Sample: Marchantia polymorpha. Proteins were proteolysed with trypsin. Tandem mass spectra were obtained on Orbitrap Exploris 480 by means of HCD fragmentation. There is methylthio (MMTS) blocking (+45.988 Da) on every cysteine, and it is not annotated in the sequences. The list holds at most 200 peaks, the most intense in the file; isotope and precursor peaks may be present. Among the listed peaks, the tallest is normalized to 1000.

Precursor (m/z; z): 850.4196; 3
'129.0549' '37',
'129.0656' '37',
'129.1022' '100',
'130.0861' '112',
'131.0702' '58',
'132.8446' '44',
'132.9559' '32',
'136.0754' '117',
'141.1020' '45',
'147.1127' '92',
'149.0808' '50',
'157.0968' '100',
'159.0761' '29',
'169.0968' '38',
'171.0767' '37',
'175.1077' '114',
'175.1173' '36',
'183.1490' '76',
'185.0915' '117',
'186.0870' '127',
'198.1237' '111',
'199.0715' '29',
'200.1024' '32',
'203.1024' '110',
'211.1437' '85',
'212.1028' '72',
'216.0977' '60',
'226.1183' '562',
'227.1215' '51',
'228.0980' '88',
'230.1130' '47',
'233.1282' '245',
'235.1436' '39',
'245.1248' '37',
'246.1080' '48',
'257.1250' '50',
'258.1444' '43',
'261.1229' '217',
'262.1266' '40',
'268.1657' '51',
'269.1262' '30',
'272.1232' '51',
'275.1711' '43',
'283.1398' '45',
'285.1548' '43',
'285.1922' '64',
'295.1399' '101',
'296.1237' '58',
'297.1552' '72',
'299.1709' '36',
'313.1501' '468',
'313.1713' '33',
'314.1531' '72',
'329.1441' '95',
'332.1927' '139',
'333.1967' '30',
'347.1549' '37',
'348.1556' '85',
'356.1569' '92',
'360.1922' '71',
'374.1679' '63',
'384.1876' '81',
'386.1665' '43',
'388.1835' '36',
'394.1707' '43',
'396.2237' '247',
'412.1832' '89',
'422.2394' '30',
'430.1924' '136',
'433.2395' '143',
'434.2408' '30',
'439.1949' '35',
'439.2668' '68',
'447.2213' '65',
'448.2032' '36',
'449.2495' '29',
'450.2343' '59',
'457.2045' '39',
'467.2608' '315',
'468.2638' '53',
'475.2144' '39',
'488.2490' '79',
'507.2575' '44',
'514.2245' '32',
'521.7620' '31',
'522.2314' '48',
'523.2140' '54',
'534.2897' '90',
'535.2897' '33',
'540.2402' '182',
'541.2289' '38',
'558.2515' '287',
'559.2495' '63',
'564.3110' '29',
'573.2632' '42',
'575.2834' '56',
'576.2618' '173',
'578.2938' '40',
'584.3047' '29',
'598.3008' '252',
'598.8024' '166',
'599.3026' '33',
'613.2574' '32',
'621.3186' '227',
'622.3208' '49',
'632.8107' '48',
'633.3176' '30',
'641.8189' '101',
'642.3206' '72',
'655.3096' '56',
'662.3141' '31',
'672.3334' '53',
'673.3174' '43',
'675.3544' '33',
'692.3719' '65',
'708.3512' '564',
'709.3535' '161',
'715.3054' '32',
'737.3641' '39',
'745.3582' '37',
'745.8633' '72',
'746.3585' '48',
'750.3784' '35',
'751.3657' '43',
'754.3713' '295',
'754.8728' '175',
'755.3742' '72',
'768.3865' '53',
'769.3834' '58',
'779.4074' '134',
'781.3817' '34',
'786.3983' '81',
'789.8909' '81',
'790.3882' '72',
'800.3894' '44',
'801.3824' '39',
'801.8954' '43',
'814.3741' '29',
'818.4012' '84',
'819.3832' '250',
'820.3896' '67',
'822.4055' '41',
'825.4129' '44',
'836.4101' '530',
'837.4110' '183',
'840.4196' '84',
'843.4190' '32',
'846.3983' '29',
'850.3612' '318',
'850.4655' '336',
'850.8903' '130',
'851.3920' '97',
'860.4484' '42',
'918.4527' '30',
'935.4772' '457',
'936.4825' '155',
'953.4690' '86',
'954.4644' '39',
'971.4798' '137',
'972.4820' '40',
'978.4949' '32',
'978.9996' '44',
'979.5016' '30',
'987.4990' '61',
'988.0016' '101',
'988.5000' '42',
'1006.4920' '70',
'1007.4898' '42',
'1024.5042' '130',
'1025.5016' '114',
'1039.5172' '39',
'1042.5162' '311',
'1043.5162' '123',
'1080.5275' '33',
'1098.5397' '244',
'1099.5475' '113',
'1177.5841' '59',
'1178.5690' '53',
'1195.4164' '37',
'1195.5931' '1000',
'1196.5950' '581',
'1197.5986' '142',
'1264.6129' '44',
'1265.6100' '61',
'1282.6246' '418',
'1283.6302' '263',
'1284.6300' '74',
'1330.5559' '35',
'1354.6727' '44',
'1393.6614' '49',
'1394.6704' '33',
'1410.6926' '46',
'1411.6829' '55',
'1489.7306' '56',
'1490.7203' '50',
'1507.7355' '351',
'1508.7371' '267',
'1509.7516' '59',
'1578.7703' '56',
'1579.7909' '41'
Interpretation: TTSGTQPLGQAPQSPYVQSSTTGQK
Match confidence: 99%
Next best: none
Mods: none; Monoisotopic mass: 2548.2405 Da; Bond coverage: 22 of 24; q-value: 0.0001; Species: Marchantia polymorpha; Residues whose order the peaks leave open: S3-G4
Peaks accounted for: 129.1022 y1-H2O+; 130.0861 y1-NH3+; 136.0754 imm. Y; 141.1020 int. AP-CO; 147.1127 y1+; 159.0761 int. GT; 169.0968 int. AP; 175.1077 a2+; 183.1490 int. PL-CO; 185.0915 b2-H2O+; 186.0870 int. GQ; 198.1237 int. QP-CO; 200.1024 int. QA; 203.1024 b2+; 211.1437 int. PL; 212.1028 int. TQ-H2O; 216.0977 int. QS; 226.1183 int. QP; 227.1215 int. QP isotope; 228.0980 int. TSG-H2O; 230.1130 int. TQ; 233.1282 int. PY-CO; 246.1080 int. TSG; 257.1250 int. GQA; 258.1444 y2-NH3+; 261.1229 int. PY; 262.1266 int. PY isotope; 268.1657 int. PLG; 272.1232 b3-H2O+; 275.1711 y2+; 295.1399 int. PQS-H2O; 297.1552 int. QAP; 299.1709 int. LGQ; 313.1501 int. PQS; 314.1531 int. PQS isotope; 329.1441 b4-H2O+; 332.1927 y3+; 333.1967 y3+ isotope; 347.1549 b4+; 348.1556 int. SPY; 360.1922 int. PYV; 374.1679 int. SGTQ; 384.1876 int. GTQP; 388.1835 int. TTGQ; 396.2237 int. QPLG; 430.1924 b5-H2O+; 433.2395 y4+; 434.2408 y4+ isotope; 447.2213 int. SPYV; 448.2032 b5+; 467.2608 int. PLGQA; 468.2638 int. PLGQA isotope; 488.2490 int. PYVQ; 534.2897 y5+; 535.2897 y5+ isotope; 558.2515 b6-H2O+; 559.2495 b6-H2O+ isotope; 564.3110 int. PLGQAP; 573.2632 int. PQSPY; 575.2834 int. PYVQS; 576.2618 b6+; 598.3008 y11++; 598.8024 y11++ isotope; 599.3026 y11++ 2nd isotope; 621.3186 y6+; 622.3208 y6+ isotope; 632.8107 y12-H2O++; 633.3176 y12-H2O++ isotope; 641.8189 y12++; 642.3206 y12++ isotope; 655.3096 b7-H2O+; 662.3141 int. PYVQSS; 672.3334 int. PQSPYV; 673.3174 b7+; 708.3512 y7+; 709.3535 y7+ isotope; 745.8633 y14-NH3++; 746.3585 y14-NH3++ isotope; 754.3713 y14++; 754.8728 y14++ isotope; 755.3742 y14++ 2nd isotope; 768.3865 b8-H2O+; 781.3817 y15-NH3++; 786.3983 b8+; 789.8909 y15++; 790.3882 y15++ isotope; 818.4012 y8-H2O+; 819.3832 y8-NH3+; 820.3896 y8-NH3+ isotope; 825.4129 b9-H2O+; 836.4101 y8+; 837.4110 y8+ isotope; 843.4190 b9+; 918.4527 y9-NH3+; 935.4772 y9+; 936.4825 y9+ isotope; 953.4690 b10-H2O+; 954.4644 b10-H2O+ isotope; 971.4798 b10+; 972.4820 b10+ isotope; 978.4949 y19-H2O++; 978.9996 y19-H2O++ isotope; 979.5016 y19-H2O++ 2nd isotope; 987.4990 y19++; 988.0016 y19++ isotope; 988.5000 y19++ 2nd isotope; 1024.5042 b11-H2O+; 1025.5016 b11-H2O+ isotope; 1042.5162 b11+; 1043.5162 b11+ isotope; 1080.5275 y10-H2O+; 1098.5397 y10+; 1099.5475 y10+ isotope; 1177.5841 y11-H2O+; 1178.5690 y11-NH3+; 1195.5931 y11+; 1196.5950 y11+ isotope; 1197.5986 y11+ 2nd isotope; 1264.6129 y12-H2O+; 1265.6100 y12-NH3+; 1282.6246 y12+; 1283.6302 y12+ isotope; 1284.6300 y12+ 2nd isotope; 1393.6614 y13-NH3+; 1394.6704 y13-NH3+ isotope; 1410.6926 y13+; 1489.7306 y14-H2O+; 1507.7355 y14+; 1508.7371 y14+ isotope; 1509.7516 y14+ 2nd isotope; 1578.7703 y15+